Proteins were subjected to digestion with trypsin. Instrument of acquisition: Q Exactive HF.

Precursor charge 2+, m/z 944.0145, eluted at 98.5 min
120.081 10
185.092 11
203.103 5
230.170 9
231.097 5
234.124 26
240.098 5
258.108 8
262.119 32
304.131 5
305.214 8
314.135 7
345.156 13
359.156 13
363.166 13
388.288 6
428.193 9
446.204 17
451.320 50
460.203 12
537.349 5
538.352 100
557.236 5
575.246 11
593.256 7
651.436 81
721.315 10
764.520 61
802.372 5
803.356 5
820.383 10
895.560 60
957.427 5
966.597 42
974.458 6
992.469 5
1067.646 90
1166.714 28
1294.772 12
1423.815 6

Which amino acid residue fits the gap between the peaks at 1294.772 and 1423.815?
Observed difference: 129.043. Matching residue: glutamate (E). Residue mass: 129.043.

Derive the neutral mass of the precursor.
Neutral mass = 2 × (m/z − 1.00728) = 1886.014 Da.

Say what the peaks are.
451.320 (y1 +K[TMTpro]) | 538.352 (y2 +S) | 651.436 (y3 +L) | 764.520 (y4 +L) | 895.560 (y5 +M) | 966.597 (y6 +A) | 1067.646 (y7 +T) | 1166.714 (y8 +V) | 1294.772 (y9 +Q) | 1423.815 (y10 +E) | 262.119 (b2 +NF) | 363.166 (b3 +T) | 593.256 (b5 +TE) | 721.315 (b6 +Q) | 820.383 (b7 +V) | 992.469 (b9 +TA) | 345.156 (b3-18) | 446.204 (b4-18) | 575.246 (b5-18) | 802.372 (b7-18) | 803.356 (b7-17) | 974.458 (b9-18) | 234.124 (a2) | 185.092 (int(TT-18)) | 203.103 (int(TT)) | 231.097 (int(TE)) | 240.098 (int(EQ-18)) | 258.108 (int(EQ)) | 304.131 (int(TAM)) | 359.156 (int(TEQ)) | 460.203 (int(TTEQ)) | 120.081 (imm. F) | 305.214 (whole tag)

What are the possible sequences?
NFTTEQVTAMLLSK[TMTpro]
Estimated confidence: 0.99